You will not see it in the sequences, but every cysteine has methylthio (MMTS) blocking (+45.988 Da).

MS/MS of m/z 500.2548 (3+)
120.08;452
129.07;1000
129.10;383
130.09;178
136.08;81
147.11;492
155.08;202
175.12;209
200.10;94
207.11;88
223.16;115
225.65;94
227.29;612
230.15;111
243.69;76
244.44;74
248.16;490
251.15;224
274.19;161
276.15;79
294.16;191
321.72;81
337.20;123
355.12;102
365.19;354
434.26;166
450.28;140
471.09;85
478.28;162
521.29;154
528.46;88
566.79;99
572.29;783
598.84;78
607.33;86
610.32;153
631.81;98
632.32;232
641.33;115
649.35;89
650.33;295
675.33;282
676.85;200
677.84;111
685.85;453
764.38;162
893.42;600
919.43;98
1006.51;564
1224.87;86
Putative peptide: GAAGVHIEDQSSVTK
Reliability: almost certain
Elemental formula: C62H103N19O24
Theoretical neutral mass: 1497.7423 Da
Error: +0.2 ppm
Neutral mass: 1497.743 Da
Order taken from the database: G1-A2, G4-V5, S12-V13
Peak identities: 129.07 -> b2; 129.10 -> y1-H2O; 130.09 -> y1-NH3; 147.11 -> y1; 200.10 -> b3; 223.16 -> internal HI-CO; 230.15 -> y2-H2O; 248.16 -> y2; 251.15 -> internal HI; 294.16 -> internal GVH; 365.19 -> internal AGVH; 434.26 -> y4; 521.29 -> y5; 572.29 -> y10++; 632.32 -> y6-NH3; 641.33 -> y12-H2O++; 649.35 -> y6; 650.33 -> y12++; 676.85 -> y13-H2O++; 685.85 -> y13++; 764.38 -> y7; 893.42 -> y8; 1006.51 -> y9

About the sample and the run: The origin of the sample is Arabidopsis thaliana. Sample conditions: strain: Col-0; material: seedlings, 7-day-old; extract: streptavidin pull-down of biotinylated proteins, on-bead trypsin digest. Digestion was done with trypsin. How were the spectra acquired? On Orbitrap Exploris 480, using HCD.